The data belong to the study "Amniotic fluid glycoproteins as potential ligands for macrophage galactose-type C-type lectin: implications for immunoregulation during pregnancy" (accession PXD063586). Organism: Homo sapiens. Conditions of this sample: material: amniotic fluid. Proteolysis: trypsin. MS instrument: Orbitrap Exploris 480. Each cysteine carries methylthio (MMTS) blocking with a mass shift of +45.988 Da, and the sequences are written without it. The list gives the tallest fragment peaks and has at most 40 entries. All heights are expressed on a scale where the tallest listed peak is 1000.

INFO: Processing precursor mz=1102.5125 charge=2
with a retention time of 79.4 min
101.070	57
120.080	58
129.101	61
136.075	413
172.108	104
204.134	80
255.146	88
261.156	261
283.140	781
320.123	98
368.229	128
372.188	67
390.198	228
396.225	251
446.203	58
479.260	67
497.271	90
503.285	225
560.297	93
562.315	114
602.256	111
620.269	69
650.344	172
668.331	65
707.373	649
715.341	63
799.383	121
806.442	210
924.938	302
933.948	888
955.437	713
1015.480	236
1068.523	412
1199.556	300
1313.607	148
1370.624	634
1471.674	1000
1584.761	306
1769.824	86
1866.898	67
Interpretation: SSYPGQITGNMICVGFLEGGK
Probability correct: 99%
Share of listed intensity explained: 92% | Cleavages seen: 17 of 20 | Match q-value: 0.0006 | Protein: Trypsin (P00761) | Taxon: Sus scrofa | Precursor neutral mass: 2203.010 Da
Fragment assignments: imm Q = 101.070 | imm F = 120.080 | y1-H2O = 129.101 | imm Y = 136.075 | y2 = 204.134 | y3 = 261.156 | internal PGQ = 283.140 | b3-H2O = 320.123 | y4-H2O = 372.188 | y4 = 390.198 | internal PGQI = 396.225 | internal YPGQ = 446.203 | internal PGQIT = 497.271 | y5 = 503.285 | b6-H2O = 602.256 | b6 = 620.269 | y6 = 650.344 | y7 = 707.373 | b7-H2O = 715.341 | y8 = 806.442 | y18-H2O²⁺ = 924.938 | y18²⁺ = 933.948 | y9 = 955.437 | y19²⁺ = 1015.480 | y10 = 1068.523 | y11 = 1199.556 | y12 = 1313.607 | y13 = 1370.624 | y14 = 1471.674 | y15 = 1584.761 | y17 = 1769.824 | y18 = 1866.898